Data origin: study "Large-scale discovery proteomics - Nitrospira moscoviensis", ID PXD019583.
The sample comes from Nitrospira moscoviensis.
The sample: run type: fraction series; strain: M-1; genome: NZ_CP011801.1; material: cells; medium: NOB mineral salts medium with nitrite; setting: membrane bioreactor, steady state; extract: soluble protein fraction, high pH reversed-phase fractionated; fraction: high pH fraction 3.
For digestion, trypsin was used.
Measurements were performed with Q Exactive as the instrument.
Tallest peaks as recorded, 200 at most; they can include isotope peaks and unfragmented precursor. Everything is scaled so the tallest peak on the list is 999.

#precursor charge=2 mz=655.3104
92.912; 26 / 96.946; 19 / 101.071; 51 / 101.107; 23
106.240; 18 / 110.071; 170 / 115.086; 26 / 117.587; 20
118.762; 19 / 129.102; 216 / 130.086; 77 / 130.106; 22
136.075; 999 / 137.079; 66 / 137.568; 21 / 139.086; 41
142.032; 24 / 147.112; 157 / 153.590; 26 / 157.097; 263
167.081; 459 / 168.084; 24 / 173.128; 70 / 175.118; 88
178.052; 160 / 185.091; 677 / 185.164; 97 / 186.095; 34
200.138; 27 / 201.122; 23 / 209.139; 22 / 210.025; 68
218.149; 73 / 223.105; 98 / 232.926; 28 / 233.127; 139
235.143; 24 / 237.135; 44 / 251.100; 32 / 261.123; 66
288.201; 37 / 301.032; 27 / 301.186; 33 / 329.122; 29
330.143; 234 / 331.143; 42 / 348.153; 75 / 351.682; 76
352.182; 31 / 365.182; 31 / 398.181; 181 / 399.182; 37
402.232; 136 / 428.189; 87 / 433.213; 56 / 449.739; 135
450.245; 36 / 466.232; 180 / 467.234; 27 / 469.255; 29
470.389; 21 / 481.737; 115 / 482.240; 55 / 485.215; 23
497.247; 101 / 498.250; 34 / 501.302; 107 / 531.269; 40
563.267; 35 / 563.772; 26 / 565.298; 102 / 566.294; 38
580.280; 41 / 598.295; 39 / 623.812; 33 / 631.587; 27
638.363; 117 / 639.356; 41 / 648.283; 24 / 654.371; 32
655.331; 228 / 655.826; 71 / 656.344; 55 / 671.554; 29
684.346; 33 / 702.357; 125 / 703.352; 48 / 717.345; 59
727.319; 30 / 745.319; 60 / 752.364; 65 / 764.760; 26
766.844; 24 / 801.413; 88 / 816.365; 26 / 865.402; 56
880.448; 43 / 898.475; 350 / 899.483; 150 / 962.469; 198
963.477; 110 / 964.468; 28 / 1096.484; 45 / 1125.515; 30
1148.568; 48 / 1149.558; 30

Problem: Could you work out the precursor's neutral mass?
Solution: It is 1308.606 Da, since (m/z − 1.00728) × 2 gives that value.

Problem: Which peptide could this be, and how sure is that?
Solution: PSYPYHVTM(+15.99)AK
Confidence in the match: 99%

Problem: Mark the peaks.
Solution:
ion	m/z
imm. Y	136.08
b2	185.09
b2-H2O	167.08
y8-CH4SO	898.48
a2	157.10
b3-H2O	330.14
y1-H2O	129.10
y8	962.47
int(PYH)	398.18
y4	466.23
imm. H	110.07
y1	147.11
y8-CH4SO M+1	899.48
int(YP-CO)	233.13
y4-CH4SO	402.23
y8-CH4SO++	449.74
y6	702.36
y6-CH4SO	638.36
y8++	481.74
y8 M+1	963.48
y5-CH4SO	501.30
y5	565.30
int(PYHV)	497.25
int(SY-CO)	223.11
y1-NH3	130.09
y6++	351.68
b3	348.15
y2	218.15
imm. Y M+1	137.08
int(YP)	261.12
b6	745.32
y7++	433.21
y8++ M+1	482.24
y10-CH4SO	1148.57
int(HV)	237.14
b3-H2O M+1	331.14
y9-CH4SO++	531.27
int(PYHVT)	598.30
int(PYH) M+1	399.18
y8-CH4SO++ M+1	450.25
y9++	563.27
b2 M+1	186.10
int(PYHV) M+1	498.25
y3-CH4SO	301.19
y6-H2O	684.35
int(SY)	251.10
y6++ M+1	352.18
y3	365.18
b6-H2O	727.32
y4 M+1	467.23
y2-H2O	200.14
y9++ M+1	563.77
b2-H2O M+1	168.08
imm. K	101.11
y2-NH3	201.12
int(HVTM(+15.99))	485.22
int(HV-CO)	209.14
y1-H2O M+1	130.11

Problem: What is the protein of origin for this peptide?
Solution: Putative Nitrite oxidoreductase, alpha subunit (NITMOv2_4033, A0A0K2GIJ5), residues 1005 to 1015; number of other genes with the same peptide: 2.